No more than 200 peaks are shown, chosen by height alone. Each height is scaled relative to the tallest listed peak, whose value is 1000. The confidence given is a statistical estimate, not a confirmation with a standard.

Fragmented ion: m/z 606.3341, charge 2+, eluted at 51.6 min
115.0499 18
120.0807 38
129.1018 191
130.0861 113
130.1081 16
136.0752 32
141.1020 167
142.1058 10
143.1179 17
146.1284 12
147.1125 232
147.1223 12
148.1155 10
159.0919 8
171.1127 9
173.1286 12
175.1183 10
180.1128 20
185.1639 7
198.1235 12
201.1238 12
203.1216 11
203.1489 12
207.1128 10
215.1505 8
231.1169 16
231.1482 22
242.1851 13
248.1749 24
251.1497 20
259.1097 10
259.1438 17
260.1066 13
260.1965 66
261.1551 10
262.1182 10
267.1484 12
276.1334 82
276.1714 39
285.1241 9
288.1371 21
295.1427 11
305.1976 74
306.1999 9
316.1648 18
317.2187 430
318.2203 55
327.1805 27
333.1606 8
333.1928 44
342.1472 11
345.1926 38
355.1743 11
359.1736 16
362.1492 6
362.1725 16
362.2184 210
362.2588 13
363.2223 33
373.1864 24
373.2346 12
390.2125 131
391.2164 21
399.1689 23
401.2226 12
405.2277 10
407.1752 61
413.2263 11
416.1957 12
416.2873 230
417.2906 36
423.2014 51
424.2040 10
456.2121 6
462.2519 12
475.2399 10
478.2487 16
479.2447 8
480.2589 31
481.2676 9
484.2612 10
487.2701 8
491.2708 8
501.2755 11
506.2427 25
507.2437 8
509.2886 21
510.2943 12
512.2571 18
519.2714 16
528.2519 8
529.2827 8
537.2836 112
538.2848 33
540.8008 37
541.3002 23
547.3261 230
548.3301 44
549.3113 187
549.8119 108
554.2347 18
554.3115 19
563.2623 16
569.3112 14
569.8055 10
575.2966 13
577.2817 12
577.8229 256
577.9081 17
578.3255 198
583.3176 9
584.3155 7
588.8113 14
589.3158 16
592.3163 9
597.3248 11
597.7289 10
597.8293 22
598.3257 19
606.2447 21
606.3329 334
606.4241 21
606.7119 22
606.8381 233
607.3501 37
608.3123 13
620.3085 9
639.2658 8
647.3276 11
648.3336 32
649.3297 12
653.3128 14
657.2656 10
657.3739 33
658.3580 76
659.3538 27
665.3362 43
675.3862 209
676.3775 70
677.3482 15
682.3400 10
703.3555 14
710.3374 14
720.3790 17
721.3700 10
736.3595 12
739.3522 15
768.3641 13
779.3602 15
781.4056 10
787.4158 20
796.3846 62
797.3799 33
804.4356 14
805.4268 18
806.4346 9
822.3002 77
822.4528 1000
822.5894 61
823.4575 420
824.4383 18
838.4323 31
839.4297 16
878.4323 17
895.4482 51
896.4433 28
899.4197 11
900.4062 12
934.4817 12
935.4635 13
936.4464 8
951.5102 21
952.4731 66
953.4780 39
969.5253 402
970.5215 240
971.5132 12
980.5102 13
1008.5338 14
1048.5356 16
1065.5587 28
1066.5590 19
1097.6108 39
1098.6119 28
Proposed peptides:
* K[GG]FFQMVGLK [secure]
Monoisotopic mass: 1210.6532 Da; Mass error: +0.3 ppm; Share of listed intensity explained: 67%; Bonds covered: 8 of 8; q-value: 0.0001; Protein: Parvalbumin alpha (Pvalb, P32848); Location: 29-37; Measured neutral mass: 1210.654 Da
Interpreted peaks: 147.1125 y1, 260.1965 y2, 317.2187 y3, 416.2873 y4, 547.3261 y5, 675.3862 y6, 822.4528 y7, 969.5253 y8, 390.2125 b2, 537.2836 b3, 665.3362 b4, 796.3846 b5, 895.4482 b6, 952.4731 b7, 1065.5587 b8, 129.1018 y1-H2O, 130.0861 y1-NH3, 242.1851 y2-H2O, 658.3580 y6-NH3, 805.4268 y7-NH3, 373.1864 b2-NH3, 519.2714 b3-H2O, 647.3276 b4-H2O, 779.3602 b5-NH3, 878.4323 b6-NH3, 1048.5356 b8-NH3, 215.1505 a1, 362.2184 a2, 509.2886 a3, 597.3248 prec-H2O++, 597.8293 prec-NH3++, 606.3329 prec++, 143.1179 internal-GL-CO, 171.1127 internal-GL, 203.1216 internal-MV-CO, 231.1169 internal-MV, 260.1066 internal-QM, 267.1484 internal-FF-CO, 276.1334 internal-FQ, 288.1371 internal-MVG, 295.1427 internal-FF, 359.1736 internal-QMV, 401.2226 internal-MVGL, 407.1752 internal-FQM, 416.1957 internal-QMVG, 423.2014 internal-FFQ, 506.2427 internal-FQMV, 120.0807 F immonium, 148.1155 y1 13C, 318.2203 y3 13C, 363.2223 a2 13C, 391.2164 b2 13C, 417.2906 y4 13C, 424.2040 internal-FFQ 13C, 507.2437 internal-FQMV 13C, 510.2943 a3 13C, 538.2848 b3 13C, 548.3301 y5 13C, 598.3257 prec-NH3++ 13C, 606.8381 prec++ 13C, 806.4346 y7-NH3 13C, 823.4575 y7 13C, 953.4780 b7 13C, 970.5215 y8 13C, 1066.5590 b8 13C

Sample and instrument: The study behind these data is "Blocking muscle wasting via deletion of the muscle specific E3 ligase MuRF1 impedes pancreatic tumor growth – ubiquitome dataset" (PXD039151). The sample is from Mus musculus. Recorded for this sample: material: tibialis anterior muscle (pooled); extract: diGly (K-ε-GG) ubiquitin remnant peptide enrichment. Protease: trypsin. Spectra from Orbitrap Fusion Lumos, fragmentation method HCD.